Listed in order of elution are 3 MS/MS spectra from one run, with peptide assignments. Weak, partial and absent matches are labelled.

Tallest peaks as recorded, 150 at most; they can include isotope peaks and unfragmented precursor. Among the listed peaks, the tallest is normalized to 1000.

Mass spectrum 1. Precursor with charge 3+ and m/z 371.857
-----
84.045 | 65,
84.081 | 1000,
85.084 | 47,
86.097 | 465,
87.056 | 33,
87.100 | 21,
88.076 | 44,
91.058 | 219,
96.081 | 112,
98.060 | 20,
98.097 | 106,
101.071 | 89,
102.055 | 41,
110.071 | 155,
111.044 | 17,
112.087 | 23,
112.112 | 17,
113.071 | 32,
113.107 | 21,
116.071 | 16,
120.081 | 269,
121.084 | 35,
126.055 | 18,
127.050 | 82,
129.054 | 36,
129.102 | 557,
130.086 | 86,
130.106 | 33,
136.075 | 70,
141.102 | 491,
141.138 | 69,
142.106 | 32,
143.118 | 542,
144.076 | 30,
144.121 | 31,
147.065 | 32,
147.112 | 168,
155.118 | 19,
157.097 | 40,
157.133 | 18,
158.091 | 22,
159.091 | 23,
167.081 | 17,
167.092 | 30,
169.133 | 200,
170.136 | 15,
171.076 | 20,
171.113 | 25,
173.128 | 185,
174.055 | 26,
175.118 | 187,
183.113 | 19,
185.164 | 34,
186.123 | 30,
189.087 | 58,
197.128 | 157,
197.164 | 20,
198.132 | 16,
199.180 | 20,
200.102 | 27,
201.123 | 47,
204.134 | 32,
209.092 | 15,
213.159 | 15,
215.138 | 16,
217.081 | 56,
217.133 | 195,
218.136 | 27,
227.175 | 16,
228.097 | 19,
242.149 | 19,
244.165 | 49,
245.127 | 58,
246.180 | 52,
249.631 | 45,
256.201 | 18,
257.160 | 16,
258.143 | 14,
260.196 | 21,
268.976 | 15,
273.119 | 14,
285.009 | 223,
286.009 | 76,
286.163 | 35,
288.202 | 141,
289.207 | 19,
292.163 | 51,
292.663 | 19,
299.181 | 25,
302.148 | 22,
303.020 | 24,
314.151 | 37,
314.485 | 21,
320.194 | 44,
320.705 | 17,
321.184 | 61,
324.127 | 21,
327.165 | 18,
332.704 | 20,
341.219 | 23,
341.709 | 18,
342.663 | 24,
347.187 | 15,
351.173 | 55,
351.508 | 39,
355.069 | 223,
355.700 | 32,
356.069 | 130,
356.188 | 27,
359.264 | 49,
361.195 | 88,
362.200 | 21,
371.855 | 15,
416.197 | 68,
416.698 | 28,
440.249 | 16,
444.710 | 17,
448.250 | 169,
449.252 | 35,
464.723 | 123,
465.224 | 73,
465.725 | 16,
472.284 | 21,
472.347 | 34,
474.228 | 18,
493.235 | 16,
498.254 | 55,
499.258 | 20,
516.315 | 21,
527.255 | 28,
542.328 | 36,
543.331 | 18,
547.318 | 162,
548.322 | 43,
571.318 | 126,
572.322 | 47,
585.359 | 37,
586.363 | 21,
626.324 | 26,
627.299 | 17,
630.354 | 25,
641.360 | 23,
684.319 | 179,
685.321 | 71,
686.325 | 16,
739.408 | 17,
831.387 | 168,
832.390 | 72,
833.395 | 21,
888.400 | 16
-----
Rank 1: unknown

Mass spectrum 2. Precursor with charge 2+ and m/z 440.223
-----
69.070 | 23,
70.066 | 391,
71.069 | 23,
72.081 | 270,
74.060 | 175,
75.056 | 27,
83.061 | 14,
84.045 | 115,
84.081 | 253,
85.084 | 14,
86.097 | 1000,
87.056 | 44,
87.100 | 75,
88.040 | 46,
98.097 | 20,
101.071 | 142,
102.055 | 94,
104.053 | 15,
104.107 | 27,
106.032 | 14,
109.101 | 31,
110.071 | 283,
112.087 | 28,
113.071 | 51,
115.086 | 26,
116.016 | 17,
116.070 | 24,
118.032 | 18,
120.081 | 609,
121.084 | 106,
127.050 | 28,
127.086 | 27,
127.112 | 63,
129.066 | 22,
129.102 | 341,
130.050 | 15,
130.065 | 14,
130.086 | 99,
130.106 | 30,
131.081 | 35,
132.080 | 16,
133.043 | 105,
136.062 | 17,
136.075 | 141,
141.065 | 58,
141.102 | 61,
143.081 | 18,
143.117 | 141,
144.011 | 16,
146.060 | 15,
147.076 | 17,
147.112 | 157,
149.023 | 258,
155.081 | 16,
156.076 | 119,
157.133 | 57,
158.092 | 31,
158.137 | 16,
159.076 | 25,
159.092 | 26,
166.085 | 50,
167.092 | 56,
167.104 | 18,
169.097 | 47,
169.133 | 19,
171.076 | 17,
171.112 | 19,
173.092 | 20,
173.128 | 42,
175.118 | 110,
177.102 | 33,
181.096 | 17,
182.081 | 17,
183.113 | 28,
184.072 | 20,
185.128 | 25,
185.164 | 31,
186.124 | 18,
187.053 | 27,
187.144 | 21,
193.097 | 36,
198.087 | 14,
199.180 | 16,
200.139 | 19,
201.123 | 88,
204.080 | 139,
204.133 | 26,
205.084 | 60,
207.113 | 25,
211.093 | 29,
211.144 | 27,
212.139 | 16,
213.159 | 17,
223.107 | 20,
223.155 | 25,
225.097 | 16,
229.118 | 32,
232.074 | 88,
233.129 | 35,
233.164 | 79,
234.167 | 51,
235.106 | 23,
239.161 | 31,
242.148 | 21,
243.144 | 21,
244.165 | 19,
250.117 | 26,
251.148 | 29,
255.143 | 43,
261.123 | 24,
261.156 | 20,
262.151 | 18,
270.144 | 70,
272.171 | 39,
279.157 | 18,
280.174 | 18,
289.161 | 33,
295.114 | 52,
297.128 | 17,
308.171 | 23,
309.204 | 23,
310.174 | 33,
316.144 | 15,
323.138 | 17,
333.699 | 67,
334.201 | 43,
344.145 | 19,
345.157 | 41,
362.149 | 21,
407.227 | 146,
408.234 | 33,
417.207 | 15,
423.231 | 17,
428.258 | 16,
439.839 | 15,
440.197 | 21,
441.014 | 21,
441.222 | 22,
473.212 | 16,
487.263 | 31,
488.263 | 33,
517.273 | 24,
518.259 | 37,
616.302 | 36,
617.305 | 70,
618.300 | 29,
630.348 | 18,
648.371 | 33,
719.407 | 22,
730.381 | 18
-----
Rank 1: C[Carbamidomethyl]ALQPYK (80%)
Marked peaks: 70.066 = P immonium; 71.069 = P immonium iso1; 84.045 = Q-17 immonium; 84.081 = K-17 immonium; 85.084 = K-17 immonium iso1; 86.097 = L/I immonium; 87.100 = L/I immonium iso1; 101.071 = Q immonium; 129.102 = y1-18; 130.086 = y1-17; 133.043 = a1; 136.075 = Y immonium; 147.112 = y1; 204.080 = a2; 232.074 = b2; 310.174 = y2; 345.157 = b3; 407.227 = y3; 408.234 = y3 iso1; 473.212 = b4; 517.273 = y4-18; 518.259 = y4-17; 648.371 = y5; 719.407 = y6

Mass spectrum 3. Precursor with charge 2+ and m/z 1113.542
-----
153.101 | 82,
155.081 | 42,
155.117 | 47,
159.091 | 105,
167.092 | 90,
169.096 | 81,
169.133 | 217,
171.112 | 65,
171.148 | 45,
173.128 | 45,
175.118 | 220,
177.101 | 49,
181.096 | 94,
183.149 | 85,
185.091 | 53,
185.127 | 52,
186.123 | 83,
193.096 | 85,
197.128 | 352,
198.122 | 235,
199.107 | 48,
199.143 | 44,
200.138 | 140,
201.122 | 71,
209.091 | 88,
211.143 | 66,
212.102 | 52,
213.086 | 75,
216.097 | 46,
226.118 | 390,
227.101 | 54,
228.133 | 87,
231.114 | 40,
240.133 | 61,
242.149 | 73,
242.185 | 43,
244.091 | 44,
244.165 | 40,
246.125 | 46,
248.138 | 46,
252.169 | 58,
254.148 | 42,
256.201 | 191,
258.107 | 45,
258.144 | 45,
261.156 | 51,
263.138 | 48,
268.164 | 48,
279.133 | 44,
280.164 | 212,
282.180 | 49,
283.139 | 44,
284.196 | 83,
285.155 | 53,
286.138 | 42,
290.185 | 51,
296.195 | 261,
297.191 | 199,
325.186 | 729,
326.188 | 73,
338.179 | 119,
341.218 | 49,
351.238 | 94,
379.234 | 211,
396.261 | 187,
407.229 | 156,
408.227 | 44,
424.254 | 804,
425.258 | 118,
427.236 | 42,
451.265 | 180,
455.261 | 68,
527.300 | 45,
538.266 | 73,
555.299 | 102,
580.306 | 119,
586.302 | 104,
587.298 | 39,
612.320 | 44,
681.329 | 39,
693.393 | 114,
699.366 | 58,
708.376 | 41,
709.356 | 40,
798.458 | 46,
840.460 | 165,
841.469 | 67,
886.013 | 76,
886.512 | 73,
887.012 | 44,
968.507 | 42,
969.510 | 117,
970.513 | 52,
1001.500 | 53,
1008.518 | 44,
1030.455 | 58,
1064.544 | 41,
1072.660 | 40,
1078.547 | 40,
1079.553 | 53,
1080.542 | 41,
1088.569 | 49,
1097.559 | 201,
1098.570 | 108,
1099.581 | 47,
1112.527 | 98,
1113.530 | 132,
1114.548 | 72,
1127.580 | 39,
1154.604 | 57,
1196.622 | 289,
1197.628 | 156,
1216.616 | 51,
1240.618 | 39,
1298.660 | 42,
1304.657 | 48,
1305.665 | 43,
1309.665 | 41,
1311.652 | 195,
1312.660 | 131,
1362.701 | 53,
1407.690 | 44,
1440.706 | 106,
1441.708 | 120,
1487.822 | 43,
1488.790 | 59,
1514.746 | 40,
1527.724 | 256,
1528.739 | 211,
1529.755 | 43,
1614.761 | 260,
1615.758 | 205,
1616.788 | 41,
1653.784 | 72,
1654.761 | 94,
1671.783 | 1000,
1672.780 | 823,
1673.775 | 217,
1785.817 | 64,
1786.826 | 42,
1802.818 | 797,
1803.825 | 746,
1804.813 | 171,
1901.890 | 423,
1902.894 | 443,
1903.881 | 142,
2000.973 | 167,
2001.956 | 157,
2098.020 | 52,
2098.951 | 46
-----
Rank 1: [Carbamidomethyl]-APVVMGSSEDVQEFLEIYR (75%)
Marked peaks: 169.133 = int. PV-28; 171.148 = int. VV-28; 175.118 = y1; 197.128 = int. PV; 198.122 = a2; 199.143 = int. VV; 200.138 = int. VQ-28; 226.118 = b2; 228.133 = int. VQ; 231.114 = int. VM; 258.107 = int. QE; 296.195 = int. PVV; 297.191 = a3; 325.186 = b3; 326.188 = b3 iso1; 338.179 = y2; 396.261 = a4; 424.254 = b4; 425.258 = b4 iso1; 427.236 = int. PVVM; 451.265 = y3; 527.300 = a5; 555.299 = b5; 580.306 = y4; 612.320 = b6; 681.329 = b7-18; 693.393 = y5; 840.460 = y6; 841.469 = y6 iso1; 969.510 = y7; 970.513 = y7 iso1; 1030.455 = b10; 1079.553 = y8-18; 1080.542 = y8-17; 1097.559 = y8; 1098.570 = y8 iso1; 1099.581 = y8 iso2; 1196.622 = y9; 1197.628 = y9 iso1; 1311.652 = y10; 1312.660 = y10 iso1; 1440.706 = y11; 1441.708 = y11 iso1; 1527.724 = y12; 1528.739 = y12 iso1; 1529.755 = y12 iso2; 1614.761 = y13; 1615.758 = y13 iso1; 1653.784 = y14-18; 1654.761 = y14-17; 1671.783 = y14; 1672.780 = y14 iso1; 1673.775 = y14 iso2; 1802.818 = y15; 1803.825 = y15 iso1; 1804.813 = y15 iso2; 1901.890 = y16; 1902.894 = y16 iso1; 1903.881 = y16 iso2; 2000.973 = y17; 2098.020 = y18

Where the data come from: Conditions of this sample: material: liver. Protease: trypsin. The experiment used HCD for fragmentation.